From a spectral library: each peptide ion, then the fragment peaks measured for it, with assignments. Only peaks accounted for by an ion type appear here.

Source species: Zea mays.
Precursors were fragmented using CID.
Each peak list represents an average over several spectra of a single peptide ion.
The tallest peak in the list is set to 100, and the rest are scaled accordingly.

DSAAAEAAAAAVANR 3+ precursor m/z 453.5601
256.10 = 21 (b3-H2O)
289.16 = 19 (y2)
360.20 = 54 (y3)
459.27 = 72 (y4)
530.31 = 100 (y5)
545.22 = 12 (b6)
601.35 = 69 (y6)
616.26 = 24 (b7)
672.38 = 41 (y7)
687.29 = 23 (b8)
740.34 = 7 (b9-H2O)
743.41 = 27 (y8)
758.34 = 23 (b9)
814.46 = 16 (y9)
829.38 = 8 (b10)
Probability: 0.99

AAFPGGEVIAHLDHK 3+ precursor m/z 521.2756
284.17 = 16 (y2)
341.14 = 16 (internal PGGE)
399.19 = 14 (y3)
424.89 = 37 (y12+++)
440.21 = 17 (internal PGGEV)
494.27 = 11 (y4-H2O)
512.28 = 13 (y4)
553.29 = 16 (internal PGGEVI)
579.29 = 19 (y11-H2O++)
588.30 = 34 (y11++)
627.83 = 18 (y12-H2O++)
631.32 = 6 (y5-H2O)
636.83 = 100 (y12++)
649.33 = 27 (y5)
702.36 = 10 (y6-H2O)
710.36 = 19 (y13++)
720.37 = 40 (y6)
833.45 = 30 (y7)
932.52 = 17 (y8)
Probability: 0.99

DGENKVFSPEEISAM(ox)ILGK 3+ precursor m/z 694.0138
204.13 = 10 (y2)
227.11 = 20 (internal PE)
317.22 = 16 (y3)
356.15 = 33 (internal PEE)
625.30 = 8 (b6-H2O)
643.31 = 19 (b6)
648.38 = 29 (y6)
671.41 = 24 (y7-CH4SO)
735.41 = 100 (y7)
784.49 = 13 (y8-CH4SO)
785.50 = 4 (y8-CH4SO M+1)
790.37 = 21 (b7)
848.50 = 26 (y8)
859.39 = 11 (b8-H2O)
877.41 = 48 (b8)
878.42 = 7 (b8 M+1)
977.55 = 18 (y9)
Probability: 0.99

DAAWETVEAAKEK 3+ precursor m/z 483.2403
159.08 = 44 (a2)
187.07 = 48 (b2)
258.12 = 73 (b3)
316.13 = 16 (internal WE)
438.25 = 7 (y8++)
475.29 = 8 (y4)
493.76 = 9 (y9-H2O++)
502.77 = 31 (y9++)
503.28 = 7 (y9++ M+1)
546.33 = 35 (y5)
587.30 = 7 (y10-NH3++)
595.81 = 88 (y10++)
631.33 = 100 (y11++)
657.35 = 7 (y6-H2O)
675.38 = 63 (y6)
774.44 = 33 (y7)
875.49 = 83 (y8)
1004.53 = 42 (y9)
Probability: 0.99

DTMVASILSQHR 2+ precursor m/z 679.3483
330.11 = 26 (b3-H2O)
348.12 = 20 (b3)
419.19 = 4 (a4)
440.23 = 9 (y3)
447.18 = 17 (b4)
505.78 = 7 (y9++)
518.22 = 5 (b5)
527.26 = 23 (y4)
571.31 = 5 (y10++)
587.24 = 10 (b6-H2O)
623.31 = 4 (y5-NH3)
640.34 = 38 (y5)
700.32 = 5 (b7-H2O)
753.43 = 27 (y6)
823.43 = 6 (y7-NH3)
840.46 = 67 (y7)
894.47 = 8 (y8-NH3)
911.49 = 100 (y8)
1010.56 = 26 (y9)
Probability: 0.99

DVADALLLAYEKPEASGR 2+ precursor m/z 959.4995
401.16 = 24 (b4)
472.20 = 67 (b5)
557.29 = 19 (a6)
585.28 = 96 (b6)
616.30 = 91 (y6)
667.35 = 20 (y12++)
670.37 = 13 (a7)
698.36 = 100 (b7)
744.39 = 55 (y7)
759.41 = 28 (y14++)
811.45 = 58 (b8)
852.44 = 19 (y16++)
873.43 = 53 (y8)
882.48 = 41 (b9)
950.98 = 17 (parent-NH3++)
1036.49 = 75 (y9)
1107.53 = 87 (y10)
1220.61 = 47 (y11)
1333.70 = 21 (y12)
Probability: 0.99